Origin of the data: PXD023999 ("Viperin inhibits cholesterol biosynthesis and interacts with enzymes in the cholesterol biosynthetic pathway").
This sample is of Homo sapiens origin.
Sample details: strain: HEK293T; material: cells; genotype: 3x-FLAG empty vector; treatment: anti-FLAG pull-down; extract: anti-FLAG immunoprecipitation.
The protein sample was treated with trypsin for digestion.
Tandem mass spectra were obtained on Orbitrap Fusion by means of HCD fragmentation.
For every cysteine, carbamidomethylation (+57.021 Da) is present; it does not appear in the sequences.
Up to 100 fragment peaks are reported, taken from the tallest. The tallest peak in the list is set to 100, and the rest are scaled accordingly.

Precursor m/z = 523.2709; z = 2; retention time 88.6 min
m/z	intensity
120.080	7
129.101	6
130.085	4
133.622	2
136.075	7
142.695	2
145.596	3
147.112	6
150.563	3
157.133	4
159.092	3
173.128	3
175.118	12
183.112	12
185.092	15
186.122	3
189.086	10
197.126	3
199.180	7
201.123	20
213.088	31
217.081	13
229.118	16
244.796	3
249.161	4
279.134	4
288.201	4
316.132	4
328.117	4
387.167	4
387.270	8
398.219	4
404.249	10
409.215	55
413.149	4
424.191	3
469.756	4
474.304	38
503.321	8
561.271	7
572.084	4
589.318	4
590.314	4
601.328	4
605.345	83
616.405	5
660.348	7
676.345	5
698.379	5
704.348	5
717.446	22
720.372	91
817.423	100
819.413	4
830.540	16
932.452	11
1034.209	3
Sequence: IDPDMSVLR (secure)
Molecular formula: C44H76N12O15S | Precursor error: -0.1 ppm | Share of listed intensity explained: 66% | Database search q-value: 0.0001 | From protein: Transcription initiation factor TFIID subunit 2 (TAF2, Q6P1X5)
Fragment assignments: 817.42 (y7); 720.37 (y6); 605.35 (y5); 409.22 (y7(2+)); 474.30 (y4); 213.09 (int(DP)); 201.12 (a2); 229.12 (b2); 185.09 (int(DP-CO)); 175.12 (y1); 932.45 (y8); 387.27 (y3); 288.20 (y2)
Looks chimeric with: SEITLVGISK (2+), giving 147.11 (y1); 217.08 (b2); 404.25 (y4); 503.32 (y5); 616.41 (y6); 717.45 (y7)